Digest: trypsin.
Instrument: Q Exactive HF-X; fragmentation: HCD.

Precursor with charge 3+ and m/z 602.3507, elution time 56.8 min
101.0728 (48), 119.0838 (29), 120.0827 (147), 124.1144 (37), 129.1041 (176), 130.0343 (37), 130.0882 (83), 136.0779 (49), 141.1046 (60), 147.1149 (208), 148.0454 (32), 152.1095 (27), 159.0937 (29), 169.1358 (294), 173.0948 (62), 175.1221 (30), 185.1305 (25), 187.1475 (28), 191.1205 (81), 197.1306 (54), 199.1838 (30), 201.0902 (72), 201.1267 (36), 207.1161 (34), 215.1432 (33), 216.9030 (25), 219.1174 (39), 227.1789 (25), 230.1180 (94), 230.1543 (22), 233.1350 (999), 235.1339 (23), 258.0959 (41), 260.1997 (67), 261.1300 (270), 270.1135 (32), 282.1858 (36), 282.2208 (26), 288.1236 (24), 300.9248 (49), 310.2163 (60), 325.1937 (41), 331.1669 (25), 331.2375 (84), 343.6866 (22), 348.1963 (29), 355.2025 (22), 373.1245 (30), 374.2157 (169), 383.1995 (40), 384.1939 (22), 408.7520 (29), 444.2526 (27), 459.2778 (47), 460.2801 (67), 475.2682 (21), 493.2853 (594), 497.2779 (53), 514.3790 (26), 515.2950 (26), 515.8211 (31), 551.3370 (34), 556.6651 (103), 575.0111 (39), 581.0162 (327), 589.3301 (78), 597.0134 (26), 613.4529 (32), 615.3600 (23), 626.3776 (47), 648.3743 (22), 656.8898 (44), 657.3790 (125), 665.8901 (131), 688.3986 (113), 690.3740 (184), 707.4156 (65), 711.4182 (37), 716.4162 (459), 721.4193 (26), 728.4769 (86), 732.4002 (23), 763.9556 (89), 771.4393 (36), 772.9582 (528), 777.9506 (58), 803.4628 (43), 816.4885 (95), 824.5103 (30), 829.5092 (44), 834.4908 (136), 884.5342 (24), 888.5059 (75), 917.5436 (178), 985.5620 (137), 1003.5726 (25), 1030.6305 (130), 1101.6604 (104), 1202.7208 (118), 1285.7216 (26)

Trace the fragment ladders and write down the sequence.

The 3+ precursor at m/z 602.3507 corresponds to a neutral mass of 1804.030 Da.

Reading the y ions from the C-terminus, with water plus a proton (19.018) as the start:
y1 147.1149: +128.0971 = K
y2 260.1997: +113.0848 = L/I
y3 331.2375: +71.0378 = A
y4 460.2801: +129.0426 = E
y5 589.3301: +129.0500 = E
y6 688.3986: +99.0685 = V
y7 816.4885: +128.0899 = K
y8 917.5436: +101.0551 = T
y9 1030.6305: +113.0869 = L/I
y10 1101.6604: +71.0299 = A
y11 1202.7208: +101.0604 = T
From: last y ion; to: whole peptide (MH+); difference: 602.32 = an unassigned stretch

For the b series, read from the N-terminus and start from a proton (1.007):
b2 261.1300: +260.1227 = a gap, perhaps L/I + M(+15.99), or P + Y
b3 374.2157: +113.0857 = L/I
b4 475.2682: +101.0525 = T
b? 888.5059: +413.2377 = an unassigned stretch

b 475.2682 plus y 1202.7208 differs from the neutral mass plus two protons by 128.06 = Q

Result: [260.1227 Da]LTQTALTKVEEALK, incomplete where a mass is shown. Leu and Ile weigh the same, so both are written L.

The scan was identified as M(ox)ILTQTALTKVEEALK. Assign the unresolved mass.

The gap of 260.1227 is M(ox)I, calculated 260.119.
Total: 1804.002 Da calculated, 1804.030 Da from the precursor.

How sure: near certain
Fragment assignments: imm Q (101.0728); y1-H2O (129.1041); y1-NH3 (130.0882); y1 (147.1149); int(TA) (173.0948); int(AL) (185.1305); int(LT-CO) (187.1475); b2-CH4SO (197.1306); int(IL-CO) (199.1838); int(EA) (201.0902); int(LT) (215.1432); int(IL) (227.1789); int(TQ) (230.1180); int(TK) (230.1543); a2 (233.1350); y2 (260.1997); b2 (261.1300); b3-CH4SO (310.2163); int(TQT) (331.1669); y3 (331.2375); b3 (374.2157); y7^2+ (408.7520); int(LTQT) (444.2526); y8^2+ (459.2778); y4 (460.2801); b4 (475.2682); y9^2+ (515.8211); y10^2+ (551.3370); precursor-CH4SO^3+ (581.0162); y5 (589.3301); y12-H2O^2+ (656.8898); y12-NH3^2+ (657.3790); y12^2+ (665.8901); y6 (688.3986); y13-H2O^2+ (707.4156); b7-CH4SO (711.4182); y13^2+ (716.4162); y14-H2O^2+ (763.9556); y14^2+ (772.9582); y7 (816.4885); y15^2+ (829.5092); b8 (888.5059); y8 (917.5436); y9 (1030.6305); y10 (1101.6604); y11 (1202.7208)